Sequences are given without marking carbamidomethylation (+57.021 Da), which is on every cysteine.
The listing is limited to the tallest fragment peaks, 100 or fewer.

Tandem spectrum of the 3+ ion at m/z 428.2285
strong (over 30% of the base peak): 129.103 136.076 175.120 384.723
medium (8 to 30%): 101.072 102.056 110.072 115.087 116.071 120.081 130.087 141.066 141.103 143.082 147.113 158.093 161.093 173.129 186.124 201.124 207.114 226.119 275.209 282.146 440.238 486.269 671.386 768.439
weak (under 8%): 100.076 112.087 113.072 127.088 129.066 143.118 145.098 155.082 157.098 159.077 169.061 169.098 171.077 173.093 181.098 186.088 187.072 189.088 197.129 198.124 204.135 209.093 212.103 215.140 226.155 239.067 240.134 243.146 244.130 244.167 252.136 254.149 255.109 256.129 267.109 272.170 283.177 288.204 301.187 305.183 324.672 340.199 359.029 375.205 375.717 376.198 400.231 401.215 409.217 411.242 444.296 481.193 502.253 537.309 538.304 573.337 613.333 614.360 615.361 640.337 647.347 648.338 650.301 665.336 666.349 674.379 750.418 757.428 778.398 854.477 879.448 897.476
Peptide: NASLEPGKGQGPK
Certainty: 99%
Mods: none
Calculated monoisotopic mass: 1281.6677 Da
Precursor mass error: -3.1 ppm
Share of listed intensity explained: 38%
Bond coverage: 9 of 12
Source protein: Inositol-1-monophosphatase (NCU06348, Q7S9V8)
Precursor neutral mass: 1281.664 Da
Residues the ladder does not order: N1-A2, S3-L4, G9-Q10
Marked peaks: 101.072 is Q immonium, 102.056 is E immonium, 129.103 is y1-H2O+, 130.087 is y1-NH3+, 147.113 is y1+, 158.093 is a2+, 169.061 is b2-NH3+, 186.088 is b2+, 226.155 is y2-H2O+, 243.146 is int. GKG, 244.167 is y2+, 255.109 is b3-H2O+, 283.177 is y3-H2O+, 301.187 is y3+, 340.199 is int. PGKG, 384.723 is y8++, 440.238 is y9-H2O++, 486.269 is y5+, 614.360 is y6+, 671.386 is y7+, 768.439 is y8+, 897.476 is y9+

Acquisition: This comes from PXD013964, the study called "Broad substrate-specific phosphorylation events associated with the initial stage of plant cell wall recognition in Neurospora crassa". Sample from Neurospora crassa. The proteins had been digested by trypsin. Spectra from Q Exactive.